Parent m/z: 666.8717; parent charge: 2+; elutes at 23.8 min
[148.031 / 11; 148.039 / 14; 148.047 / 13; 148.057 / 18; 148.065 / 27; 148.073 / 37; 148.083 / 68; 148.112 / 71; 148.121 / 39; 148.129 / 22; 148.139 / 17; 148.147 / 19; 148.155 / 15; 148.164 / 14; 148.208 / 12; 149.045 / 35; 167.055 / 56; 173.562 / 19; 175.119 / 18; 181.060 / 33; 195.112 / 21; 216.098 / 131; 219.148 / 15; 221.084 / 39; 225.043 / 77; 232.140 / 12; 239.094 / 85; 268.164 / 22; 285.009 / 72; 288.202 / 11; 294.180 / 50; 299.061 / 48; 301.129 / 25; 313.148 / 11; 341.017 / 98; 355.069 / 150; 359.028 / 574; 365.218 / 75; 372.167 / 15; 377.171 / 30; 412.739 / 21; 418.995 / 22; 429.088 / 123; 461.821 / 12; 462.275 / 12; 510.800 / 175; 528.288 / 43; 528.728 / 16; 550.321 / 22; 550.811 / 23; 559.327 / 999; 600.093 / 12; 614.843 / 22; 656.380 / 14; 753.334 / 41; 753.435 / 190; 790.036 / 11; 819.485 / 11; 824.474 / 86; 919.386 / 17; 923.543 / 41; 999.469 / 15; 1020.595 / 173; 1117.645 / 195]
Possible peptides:
* SQPPVAPKPQGAR	99%
Modified residues: none
Molecular formula: C58H97N19O17
Share of listed intensity explained: 53%
Measured neutral mass: 1331.729 Da
Order not shown by the fragments: S1-Q2, P9-A12
Fragment matches: y11(2+) = 559.327, y11 = 1117.645, y7 = 753.435, y10(2+) = 510.800, y10 = 1020.595, b2 = 216.098, y8 = 824.474, internal-PPVA = 365.218, internal-PPV = 294.180, y5 = 528.288, y9 = 923.543, y11-NH3(2+) = 550.811, internal-PVA = 268.164, y12-NH3(2+) = 614.843, y8(2+) = 412.739, internal-PP = 195.112, y1 = 175.119, y6 = 656.380, y9(2+) = 462.275, b3 = 313.148

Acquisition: For digestion, trypsin was used. The instrument was Orbitrap Fusion.